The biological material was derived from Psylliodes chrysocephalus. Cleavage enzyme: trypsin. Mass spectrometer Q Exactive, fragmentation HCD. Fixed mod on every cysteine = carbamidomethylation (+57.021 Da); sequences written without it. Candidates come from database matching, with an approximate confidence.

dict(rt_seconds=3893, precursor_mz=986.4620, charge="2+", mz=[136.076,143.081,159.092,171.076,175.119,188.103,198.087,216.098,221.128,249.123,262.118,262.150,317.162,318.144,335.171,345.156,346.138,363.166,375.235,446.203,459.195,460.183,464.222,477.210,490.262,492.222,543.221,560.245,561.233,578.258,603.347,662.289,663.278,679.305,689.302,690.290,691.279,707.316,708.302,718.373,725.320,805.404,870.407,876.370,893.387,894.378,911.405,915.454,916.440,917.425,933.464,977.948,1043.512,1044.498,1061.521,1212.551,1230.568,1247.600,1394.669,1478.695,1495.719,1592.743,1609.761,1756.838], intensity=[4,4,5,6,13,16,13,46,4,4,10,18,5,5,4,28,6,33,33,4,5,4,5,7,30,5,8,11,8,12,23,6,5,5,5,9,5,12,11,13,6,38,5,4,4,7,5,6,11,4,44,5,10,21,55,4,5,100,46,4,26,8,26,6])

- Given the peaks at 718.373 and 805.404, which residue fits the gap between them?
  The spacing comes out at 87.031. That corresponds to serine (S), residue mass 87.032.

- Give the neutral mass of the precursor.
  1970.909 Da = 2 × (m/z − 1.00728).

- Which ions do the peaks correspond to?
  y1+ +R = 175.119; y2+ +S = 262.150; y3+ +L = 375.235; y4+ +D = 490.262; y5+ +I = 603.347; y6+ +D = 718.373; y7+ +S = 805.404; y8+ +Q = 933.464; y9+ +Q = 1061.521; y10+ +W = 1247.600; y11+ +F = 1394.669; y12+ +T = 1495.719; y13+ +N = 1609.761; y14+ +F = 1756.838; b2+ +NT = 216.098; b3+ +F = 363.166; b4+ +N = 477.210; b5+ +T = 578.258; b6+ +F = 725.320; b7+ +W = 911.405; y8-H2O+ = 915.454; y8-NH3+ = 916.440; y9-H2O+ = 1043.512; y9-NH3+ = 1044.498; y10-NH3+ = 1230.568; y12-NH3+ = 1478.695; y13-NH3+ = 1592.743; y14-NH3++ = 870.407; b2-H2O+ = 198.087; b3-H2O+ = 345.156; b3-NH3+ = 346.138; b4-H2O+ = 459.195; b4-NH3+ = 460.183; b5-H2O+ = 560.245; b5-NH3+ = 561.233; b6-H2O+ = 707.316; b6-NH3+ = 708.302; b7-H2O+ = 893.387; b7-NH3+ = 894.378; a2+ = 188.103; a3+ = 335.171; precursor-NH3++ = 977.948; internal TF-CO = 221.128; internal TF = 249.123; internal FN = 262.118; imm W = 159.092

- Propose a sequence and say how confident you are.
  {"NTFNTFWQQSDIDLSR": "99%"}